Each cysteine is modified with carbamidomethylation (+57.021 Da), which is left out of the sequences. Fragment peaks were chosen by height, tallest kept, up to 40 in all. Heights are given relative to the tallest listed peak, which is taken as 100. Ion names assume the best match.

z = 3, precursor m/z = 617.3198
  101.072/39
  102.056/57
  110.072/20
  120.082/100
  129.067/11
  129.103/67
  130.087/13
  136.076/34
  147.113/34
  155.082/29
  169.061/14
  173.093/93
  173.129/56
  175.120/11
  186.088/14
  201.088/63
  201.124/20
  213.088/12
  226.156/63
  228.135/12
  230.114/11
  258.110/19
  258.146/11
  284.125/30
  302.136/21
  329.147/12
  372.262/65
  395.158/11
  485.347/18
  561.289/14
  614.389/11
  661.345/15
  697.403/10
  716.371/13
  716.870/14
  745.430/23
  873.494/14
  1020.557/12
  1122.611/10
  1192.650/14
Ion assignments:
ion	m/z
y1 +K	147.113
y3 +PK	372.262
y4 +L	485.347
y5 +E	614.389
y6 +M	745.430
y7 +Q	873.494
y8 +F	1020.557
y10 +AT	1192.650
y11++ +E	661.345
b2 +AE	201.088
b3 +T	302.136
y1-H2O	129.103
y1-NH3	130.087
y12-H2O++	716.371
y12-NH3++	716.870
b3-H2O	284.125
a2	173.093
int TV-CO	173.129
int TV	201.124
int PK	226.156
int VQ	228.135
int QE-CO	230.114
int QE	258.110
int QEA	329.147
imm(Q)	101.072
imm(E)	102.056
imm(F)	120.082
Proposed peptide: AETVQEATFQMELPKK
Certainty: 99%
Alternatives: none close
Molecular formula: C81H132N20O27S
Monoisotopic mass: 1848.9292 Da
Precursor error: +4.5 ppm
Explained intensity: 82%
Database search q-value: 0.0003
Source protein: Inter-alpha-trypsin inhibitor heavy chain 4 (ITIH4, A0A3Q2H3F6)
Location: 137-152
Neutral mass: 1848.938 Da
Order not fixed by the main ion series: A1-E2, V4-Q5, A7-T8, P14-K15

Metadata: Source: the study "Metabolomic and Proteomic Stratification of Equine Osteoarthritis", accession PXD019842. Species of origin: Equus caballus. Recorded for this sample: material: synovial fluid; extract: ProteoMiner depleted. Enzyme used for proteolysis: trypsin. Instrument | Q Exactive.